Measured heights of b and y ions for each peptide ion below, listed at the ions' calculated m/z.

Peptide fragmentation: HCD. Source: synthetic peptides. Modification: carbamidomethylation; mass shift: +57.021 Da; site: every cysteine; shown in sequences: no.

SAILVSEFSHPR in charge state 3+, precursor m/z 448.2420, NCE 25
- 159.076	27 "b2"
- 175.119	2 "y1"
- 205.119	2 "y3(2+)"
- 248.635	1 "y4(2+)"
- 272.160	34 "b3"
- 322.169	5 "y5(2+)"
- 385.245	7 "b4"
- 386.690	7 "y6(2+)"
- 409.231	8 "y3"
- 430.206	57 "y7(2+)"
- 479.741	100 "y8(2+)"
- 484.313	1 "b5"
- 496.263	16 "y4"
- 536.277	80 "b10(2+)"
- 536.283	80 "y9(2+)"
- 592.825	38 "y10(2+)"
- 628.343	3 "y11(2+)"
- 643.331	23 "y5"
- 772.374	13 "y6"
- 859.406	62 "y7"
- 958.474	16 "y8"
- 1071.547	1 "b10"
- 1071.558	1 "y9"

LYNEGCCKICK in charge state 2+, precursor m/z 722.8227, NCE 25
- 147.113	15 "y1"
- 277.155	27 "b2"
- 307.143	50 "y2"
- 391.198	18 "b3"
- 420.228	14 "y3"
- 463.206	2 "y7(2+)"
- 520.240	11 "b4"
- 527.728	5 "y8(2+)"
- 548.323	6 "y4"
- 569.755	2 "b9(2+)"
- 584.749	100 "y9(2+)"
- 649.770	4 "b10(2+)"
- 666.281	61 "y10(2+)"
- 708.353	9 "y5"
- 737.292	3 "b6"
- 868.384	9 "y6"
- 897.323	1 "b7"
- 925.405	57 "y7"
- 1025.418	9 "b8"
- 1054.448	24 "y8"
- 1138.502	26 "b9"
- 1168.491	55 "y9"
- 1298.533	14 "b10"
- 1331.554	4 "y10"

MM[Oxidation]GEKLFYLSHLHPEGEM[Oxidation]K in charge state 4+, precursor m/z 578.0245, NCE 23
- 147.113	13 "y1"
- 279.083	17 "b2"
- 294.148	11 "y2"
- 353.657	57 "y6(2+)"
- 422.187	7 "y7(2+)"
- 427.201	10 "b7(2+)"
- 478.729	9 "y8(2+)"
- 486.234	23 "y12(3+)"
- 508.733	8 "b8(2+)"
- 535.257	33 "y13(3+)"
- 535.263	33 "b13(3+)"
- 547.258	9 "y9(2+)"
- 565.275	17 "b9(2+)"
- 590.774	29 "y10(2+)"
- 647.316	36 "y11(2+)"
- 672.650	23 "b17(3+)"
- 677.672	100 "y17(3+)"
- 706.308	23 "y6"
- 706.326	23 "b6"
- 721.662	9 "b18(3+)"
- 726.683	55 "y18(3+)"
- 728.848	44 "y12(2+)"
- 733.862	7 "b12(2+)"
- 802.382	56 "y13(2+)"
- 802.392	56 "b13(2+)"